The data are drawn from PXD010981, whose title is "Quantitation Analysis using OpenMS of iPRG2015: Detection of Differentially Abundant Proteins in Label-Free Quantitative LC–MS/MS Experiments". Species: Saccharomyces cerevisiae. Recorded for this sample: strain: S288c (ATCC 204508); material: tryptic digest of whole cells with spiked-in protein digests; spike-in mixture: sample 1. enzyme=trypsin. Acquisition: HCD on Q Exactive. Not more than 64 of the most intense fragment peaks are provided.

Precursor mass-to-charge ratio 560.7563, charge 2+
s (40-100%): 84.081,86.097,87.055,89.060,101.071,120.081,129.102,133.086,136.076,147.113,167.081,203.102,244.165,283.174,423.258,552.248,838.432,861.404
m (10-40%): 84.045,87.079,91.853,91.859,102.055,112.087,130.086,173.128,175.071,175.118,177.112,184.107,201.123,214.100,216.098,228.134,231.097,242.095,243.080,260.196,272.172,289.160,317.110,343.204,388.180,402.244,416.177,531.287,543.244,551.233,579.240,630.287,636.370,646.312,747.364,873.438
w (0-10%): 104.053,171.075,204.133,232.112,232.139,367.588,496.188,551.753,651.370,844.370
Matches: {"QMNTDELNR": "confident"}
PTMs: none; Chemical formula: C43H73N15O18S; Calculated mass: 1119.4979 Da; Precursor mass error: +0.2 ppm; Share of listed intensity explained: 27%; Cleavages seen: 7 of 8; Protein match: Uncharacterized protein YER034W (YER034W, P40022); Protein's organism: Saccharomyces cerevisiae; Order not shown by the fragments: Q1-M2
Assignments: 86.097 = imm L/I | 87.055 = imm N | 861.404 = y7+ | 101.071 = a1+ | 175.118 = y1+ | 646.312 = y5+ | 531.287 = y4+ | 84.045 = imm E-H2O | 242.095 = b2-H2O+ | 402.244 = y3+ | 102.055 = imm E | 243.080 = b2-NH3+ | 112.087 = imm R-NH3 | 289.160 = y2+ | 747.364 = y6+ | 104.053 = imm M | 232.112 = a2+ | 844.370 = y7-NH3+ | 551.753 = parent-H2O++